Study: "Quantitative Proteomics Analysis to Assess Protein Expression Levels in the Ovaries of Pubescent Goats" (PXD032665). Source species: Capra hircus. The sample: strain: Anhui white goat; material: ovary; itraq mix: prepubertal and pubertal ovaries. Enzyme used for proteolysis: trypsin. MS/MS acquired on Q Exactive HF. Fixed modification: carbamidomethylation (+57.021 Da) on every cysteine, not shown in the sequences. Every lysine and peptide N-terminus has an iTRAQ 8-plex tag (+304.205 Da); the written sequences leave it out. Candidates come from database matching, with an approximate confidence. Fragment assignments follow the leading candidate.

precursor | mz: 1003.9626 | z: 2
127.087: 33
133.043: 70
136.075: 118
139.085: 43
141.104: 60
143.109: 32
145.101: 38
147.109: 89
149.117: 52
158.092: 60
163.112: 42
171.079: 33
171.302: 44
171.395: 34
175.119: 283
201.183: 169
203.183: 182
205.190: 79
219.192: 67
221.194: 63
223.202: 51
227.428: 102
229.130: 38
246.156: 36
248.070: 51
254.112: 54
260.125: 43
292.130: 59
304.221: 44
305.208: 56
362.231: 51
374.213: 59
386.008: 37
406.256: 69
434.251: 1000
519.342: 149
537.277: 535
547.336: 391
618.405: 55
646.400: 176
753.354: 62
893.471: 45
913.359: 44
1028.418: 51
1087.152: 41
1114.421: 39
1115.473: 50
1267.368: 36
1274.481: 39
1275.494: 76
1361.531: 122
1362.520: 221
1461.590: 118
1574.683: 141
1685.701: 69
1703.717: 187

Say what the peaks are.
175.12 y1+, 246.16 y2+, 374.21 y3+, 537.28 y4+, 753.35 y6+, 1274.48 y10+, 1361.53 y11+, 434.25 b1+, 547.34 b2+, 646.40 b3+, 893.47 b5+, 158.09 y1-NH3+, 229.13 y2-NH3+, 406.26 a1+, 519.34 a2+, 618.41 a3+, 248.07 int. SC, 292.13 int. YQ, 133.04 imm. C(cam), 136.08 imm. Y

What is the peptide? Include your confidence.
1. ELVSCSNCTDYQAR: 99%

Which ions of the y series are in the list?
y1, y2, y3, y4, y6, y10 and y11.

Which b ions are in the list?
b1, b2, b3 and b5.

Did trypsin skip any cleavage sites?
There are none.